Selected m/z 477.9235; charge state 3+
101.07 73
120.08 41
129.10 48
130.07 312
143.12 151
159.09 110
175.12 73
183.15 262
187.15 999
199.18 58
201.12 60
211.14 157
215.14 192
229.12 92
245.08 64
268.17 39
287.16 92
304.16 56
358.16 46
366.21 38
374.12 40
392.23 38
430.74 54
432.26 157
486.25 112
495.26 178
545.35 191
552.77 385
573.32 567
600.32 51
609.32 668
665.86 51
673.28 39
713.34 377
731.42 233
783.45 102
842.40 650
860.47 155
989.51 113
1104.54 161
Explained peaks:
159.09  W immonium
175.12  y1
187.15  a2
201.12  int LD-CO
215.14  b2
229.12  int LD
245.08  int DE
304.16  y2
358.16  int LDE
366.21  y5 2+
374.12  int DEE
430.74  y6 2+
432.26  y3
486.25  y7-H2O 2+
495.26  y7 2+
545.35  y4
552.77  y8 2+
600.32  y9-H2O 2+
609.32  y9 2+
665.86  y10 2+
731.42  y5
860.47  y6
989.51  y7
1104.54  y8
Matches: {"TLLDEEWLKER": "99%"}
Mods: none
Formula: C64H102N16O21
Calculated monoisotopic mass: 1430.7405 Da
Precursor error: +5.7 ppm
Share of listed intensity explained: 59%
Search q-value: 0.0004
From protein: tRNA nucleotidyltransferase (CCA-adding enzyme) (SAMN02745219_01993, A0A1M6HEQ0)
Residues: 797-807
Observed mass: 1430.749 Da
Peptide ends: one end was not made by the enzyme
Order taken from the database: none

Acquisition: The sample comes from Desulfofundulus sp. TPOSR. Conditions of this sample: strain: TPOSR (DSM 110707); genome: GCF_011393055.1; material: cells; treatment: methanol (20 mM) as electron donor; time: mid-exponential phase. Peptides were produced with trypsin as the protease. Instrument = Orbitrap Exploris 480; fragmentation = HCD.